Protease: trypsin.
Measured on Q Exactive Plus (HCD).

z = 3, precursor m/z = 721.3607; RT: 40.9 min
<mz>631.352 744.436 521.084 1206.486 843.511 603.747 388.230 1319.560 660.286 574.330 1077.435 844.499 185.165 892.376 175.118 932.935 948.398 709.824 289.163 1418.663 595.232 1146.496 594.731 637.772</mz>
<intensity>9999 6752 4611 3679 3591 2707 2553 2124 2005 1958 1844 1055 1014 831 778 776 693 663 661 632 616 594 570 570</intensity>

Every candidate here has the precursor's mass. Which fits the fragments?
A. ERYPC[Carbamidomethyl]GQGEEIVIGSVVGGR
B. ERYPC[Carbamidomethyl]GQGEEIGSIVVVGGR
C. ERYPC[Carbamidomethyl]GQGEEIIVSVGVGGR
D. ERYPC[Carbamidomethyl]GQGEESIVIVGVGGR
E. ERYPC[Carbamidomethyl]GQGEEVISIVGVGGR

Choice A, ERYPC[Carbamidomethyl]GQGEEIVIGSVVGGR.

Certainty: near certain, 99%
Explained peaks:
- 175.12: y1
- 289.16: y3
- 388.23: y4
- 574.33: y6
- 594.73: b10-H2O++
- 595.23: b10-NH3++
- 603.75: b10++
- 631.35: y7
- 660.29: b11++
- 709.82: b12++
- 744.44: y8
- 843.51: y9
- 948.40: b8
- 1077.44: b9
- 1206.49: b10
- 1319.56: b11